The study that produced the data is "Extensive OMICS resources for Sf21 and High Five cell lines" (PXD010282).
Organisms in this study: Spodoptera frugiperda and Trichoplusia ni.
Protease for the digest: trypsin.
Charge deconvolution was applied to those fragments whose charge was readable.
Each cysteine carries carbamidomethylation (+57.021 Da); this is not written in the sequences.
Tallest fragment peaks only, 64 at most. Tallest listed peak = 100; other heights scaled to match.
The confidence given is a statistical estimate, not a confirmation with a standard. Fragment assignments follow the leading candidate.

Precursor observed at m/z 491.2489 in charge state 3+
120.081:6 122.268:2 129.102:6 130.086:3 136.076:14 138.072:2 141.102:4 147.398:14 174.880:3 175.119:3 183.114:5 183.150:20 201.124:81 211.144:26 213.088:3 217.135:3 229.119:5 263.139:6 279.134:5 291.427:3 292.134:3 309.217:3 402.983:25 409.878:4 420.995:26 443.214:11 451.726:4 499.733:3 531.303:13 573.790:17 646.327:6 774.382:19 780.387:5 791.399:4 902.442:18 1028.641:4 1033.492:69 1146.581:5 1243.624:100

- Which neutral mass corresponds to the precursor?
  The m/z less the proton mass (1.00728), all multiplied by 3, is 1470.725 Da.

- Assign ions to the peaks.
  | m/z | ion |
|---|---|
| 531.303 | y4 |
| 646.327 | y5 |
| 774.382 | y6 |
| 902.442 | y7 |
| 451.726 | y7^2 |
| 1033.492 | y8 |
| 1146.581 | y9 |
| 573.790 | y9^2 |
| 1243.624 | y10 |
| 229.119 | b2 |
| 129.102 | y1-18 |
| 130.086 | y1-17 |
| 443.214 | y7-17^2 |
| 201.124 | a2 |
| 183.150 | internal-LP-28 |
| 211.144 | internal-LP |

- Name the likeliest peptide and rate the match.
  - DLPLMQQDNNRK | 99%

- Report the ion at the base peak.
  The peak at m/z 1243.624 belongs to y10, i.e. the last 10 residues (PLMQQDNNRK), charge 1+.

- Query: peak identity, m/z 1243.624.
  Ion y10 is the peak at m/z 1243.624: the last 10 residues (PLMQQDNNRK), charge 1+.